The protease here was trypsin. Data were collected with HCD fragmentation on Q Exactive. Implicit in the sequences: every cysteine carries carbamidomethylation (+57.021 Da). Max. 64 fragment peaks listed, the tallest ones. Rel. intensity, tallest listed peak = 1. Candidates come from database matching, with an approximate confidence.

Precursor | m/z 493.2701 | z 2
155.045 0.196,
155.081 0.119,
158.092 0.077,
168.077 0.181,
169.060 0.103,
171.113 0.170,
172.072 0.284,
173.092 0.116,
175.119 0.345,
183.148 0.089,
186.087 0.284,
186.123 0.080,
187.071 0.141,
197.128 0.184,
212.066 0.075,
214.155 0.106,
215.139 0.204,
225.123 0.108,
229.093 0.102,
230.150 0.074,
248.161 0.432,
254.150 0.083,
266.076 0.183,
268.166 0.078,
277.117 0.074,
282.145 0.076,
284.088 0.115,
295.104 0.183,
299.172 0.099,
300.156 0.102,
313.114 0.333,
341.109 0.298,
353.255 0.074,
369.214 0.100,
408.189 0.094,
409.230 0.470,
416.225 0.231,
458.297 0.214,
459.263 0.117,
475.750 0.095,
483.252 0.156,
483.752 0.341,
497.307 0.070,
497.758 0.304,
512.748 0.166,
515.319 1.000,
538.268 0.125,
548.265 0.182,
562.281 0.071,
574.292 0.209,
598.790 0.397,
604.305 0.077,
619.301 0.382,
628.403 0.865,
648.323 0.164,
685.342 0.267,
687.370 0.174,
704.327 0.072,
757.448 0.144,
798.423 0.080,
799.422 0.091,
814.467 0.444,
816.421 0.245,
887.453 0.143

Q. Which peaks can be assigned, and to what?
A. y2 +TK at 248.161, y4 +PI at 458.297, y5 +G at 515.319, y6 +I at 628.403, y7 +E at 757.448, y8 +G at 814.467, b2 +GN at 172.072, b3 +G at 229.093, y2-H2O at 230.150, y5-H2O at 497.307, b2-NH3 at 155.045, b3-NH3 at 212.066, b4-NH3 at 341.109, IGP internal at 268.166, GEI-H2O internal at 282.145, GEI internal at 300.156, GPIT internal at 369.214

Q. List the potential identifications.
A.
#1 GNGEIGPITK (99%)

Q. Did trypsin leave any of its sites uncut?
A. No missed sites.

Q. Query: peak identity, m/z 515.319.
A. The ion at m/z 515.319 is y5, corresponding to the last 5 residues (GPITK), charge 1+.